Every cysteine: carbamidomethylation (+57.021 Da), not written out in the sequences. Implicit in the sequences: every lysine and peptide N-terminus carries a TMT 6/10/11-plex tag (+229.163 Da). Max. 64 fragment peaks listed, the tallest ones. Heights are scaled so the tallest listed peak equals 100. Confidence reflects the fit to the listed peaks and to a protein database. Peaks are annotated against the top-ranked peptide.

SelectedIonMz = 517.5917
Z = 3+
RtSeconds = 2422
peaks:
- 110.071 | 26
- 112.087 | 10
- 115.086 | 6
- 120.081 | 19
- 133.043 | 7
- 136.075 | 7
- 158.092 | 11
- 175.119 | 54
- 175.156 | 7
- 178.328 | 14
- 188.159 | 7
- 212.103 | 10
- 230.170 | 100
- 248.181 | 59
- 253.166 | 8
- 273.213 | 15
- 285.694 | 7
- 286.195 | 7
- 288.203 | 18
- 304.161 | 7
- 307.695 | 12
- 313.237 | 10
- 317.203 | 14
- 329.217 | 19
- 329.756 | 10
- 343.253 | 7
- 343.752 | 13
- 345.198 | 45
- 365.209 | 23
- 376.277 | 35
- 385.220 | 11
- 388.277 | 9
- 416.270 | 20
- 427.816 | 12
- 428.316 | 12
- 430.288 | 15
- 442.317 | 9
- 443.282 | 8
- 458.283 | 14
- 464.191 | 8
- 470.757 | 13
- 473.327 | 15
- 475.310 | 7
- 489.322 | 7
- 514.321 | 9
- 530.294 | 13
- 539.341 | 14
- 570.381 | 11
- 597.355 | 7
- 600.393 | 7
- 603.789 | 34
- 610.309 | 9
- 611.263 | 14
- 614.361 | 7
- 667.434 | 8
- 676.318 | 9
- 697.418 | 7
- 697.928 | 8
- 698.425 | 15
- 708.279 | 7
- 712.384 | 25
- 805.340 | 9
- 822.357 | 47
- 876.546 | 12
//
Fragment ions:
175.119,y1+ +R
304.161,y2+ +E
464.191,y3+ +C
611.263,y4+ +F
822.357,y6+ +PN
603.789,y9++ +IRD
345.198,b1+ +D
458.283,b2+ +I
307.695,b3++ +R
365.209,b4++ +D
470.757,b6++ +PN
158.092,y1-NH3+
708.279,y5-NH3+
597.355,b3-NH3+
712.384,b4-NH3+
317.203,a1+
430.288,a2+
385.220,int IRD
112.087,imm. R-NH3
120.081,imm. F
133.043,imm. C(cam)
230.170,intact tag
Interpretation: DIRDPNFCER
Estimated probability: 99%
Modified residues: only the fixed ones
Elemental formula: C62[13C]4H104N19[15N]O21S
Calculated mass: 1549.7510 Da
Matched intensity: 49%
Cleavages seen: 8 of 9
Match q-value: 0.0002
Protein match: Laminin subunit beta-1 (LAMB1, P07942)
Residues: 388-397
Observed mass: 1549.753 Da

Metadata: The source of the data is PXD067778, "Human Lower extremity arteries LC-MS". The sample under study is from Homo sapiens. Recorded for this sample: material: lower extremity artery. Proteolysis: trypsin. Acquired on TripleTOF 5600 with HCD.